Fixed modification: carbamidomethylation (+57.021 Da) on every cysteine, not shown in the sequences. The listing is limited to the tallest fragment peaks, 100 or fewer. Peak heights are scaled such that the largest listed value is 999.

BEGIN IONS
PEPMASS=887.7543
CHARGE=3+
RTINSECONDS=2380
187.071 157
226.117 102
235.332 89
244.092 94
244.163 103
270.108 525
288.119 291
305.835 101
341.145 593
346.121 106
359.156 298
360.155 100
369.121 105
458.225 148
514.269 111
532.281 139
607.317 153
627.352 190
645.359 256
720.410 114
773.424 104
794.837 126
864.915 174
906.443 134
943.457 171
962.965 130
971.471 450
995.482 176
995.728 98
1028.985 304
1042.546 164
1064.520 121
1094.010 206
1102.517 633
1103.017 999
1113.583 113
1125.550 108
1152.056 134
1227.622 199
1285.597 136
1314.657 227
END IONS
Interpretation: DATAVFN[Deamidated]GGVYNHSNAAHNLLSTMR (98%)
Modifications: deamidation on N7 | Molecular formula: C113H173N35O38S | Intensity explained: 69% | Bond coverage: 13 of 24 | Species: Chaetomium thermophilum | Precursor neutral mass: 2660.241 Da | Order not fixed by the main ion series: D1-A2, G8-V10, Y11-H13, A17-N19, L21-R25
Ion assignments: 187.07 b2, 270.11 b3-H2O, 288.12 b3, 341.15 b4-H2O, 359.16 b4, 458.23 b5, 607.32 y5, 720.41 y6, 864.92 y15²⁺, 962.97 y18-NH3²⁺, 971.47 y18²⁺, 1028.99 y19²⁺, 1042.55 y9, 1094.01 y20-NH3²⁺, 1102.52 y20²⁺, 1103.02 y20²⁺+i, 1113.58 y10, 1152.06 y21²⁺, 1227.62 y11, 1314.66 y12

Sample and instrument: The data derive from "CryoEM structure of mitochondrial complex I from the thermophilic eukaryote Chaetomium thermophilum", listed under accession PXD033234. The biological material was derived from Thermochaetoides thermophila. Conditions of this sample: material: purified mitochondrial complex I. Digestion was done with trypsin. MS instrument: Orbitrap Fusion Lumos | fragmentation: HCD.